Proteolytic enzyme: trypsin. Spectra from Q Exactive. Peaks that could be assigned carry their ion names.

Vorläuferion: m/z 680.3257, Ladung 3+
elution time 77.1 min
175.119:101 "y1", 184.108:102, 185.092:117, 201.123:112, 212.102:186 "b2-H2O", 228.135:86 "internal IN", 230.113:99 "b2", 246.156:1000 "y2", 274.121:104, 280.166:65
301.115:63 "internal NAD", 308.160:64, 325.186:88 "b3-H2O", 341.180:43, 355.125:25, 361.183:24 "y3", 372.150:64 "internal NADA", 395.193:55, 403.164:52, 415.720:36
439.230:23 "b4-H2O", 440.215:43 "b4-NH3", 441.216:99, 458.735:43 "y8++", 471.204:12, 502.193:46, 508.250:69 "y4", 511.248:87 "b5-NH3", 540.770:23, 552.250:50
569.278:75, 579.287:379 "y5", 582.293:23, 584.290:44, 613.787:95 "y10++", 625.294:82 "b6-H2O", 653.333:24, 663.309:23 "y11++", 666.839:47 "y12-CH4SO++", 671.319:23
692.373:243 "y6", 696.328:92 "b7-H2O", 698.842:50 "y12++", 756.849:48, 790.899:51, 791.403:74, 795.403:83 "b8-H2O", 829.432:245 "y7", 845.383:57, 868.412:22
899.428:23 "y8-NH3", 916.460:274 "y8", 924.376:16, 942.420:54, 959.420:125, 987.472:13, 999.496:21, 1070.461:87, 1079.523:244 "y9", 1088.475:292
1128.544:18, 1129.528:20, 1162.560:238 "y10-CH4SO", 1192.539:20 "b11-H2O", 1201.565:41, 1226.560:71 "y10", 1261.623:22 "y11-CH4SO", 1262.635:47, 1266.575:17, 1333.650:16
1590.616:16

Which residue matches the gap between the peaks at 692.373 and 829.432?
Peak-to-peak difference 137.059; matches histidine (H), residue mass 137.059.

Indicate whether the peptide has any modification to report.
Yes. To be listed: oxidation on M9.

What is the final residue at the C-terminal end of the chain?
It is arginine (R).

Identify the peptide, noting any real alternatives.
{"QTINADAVM(ox)YSHIAFDAR": 0.99}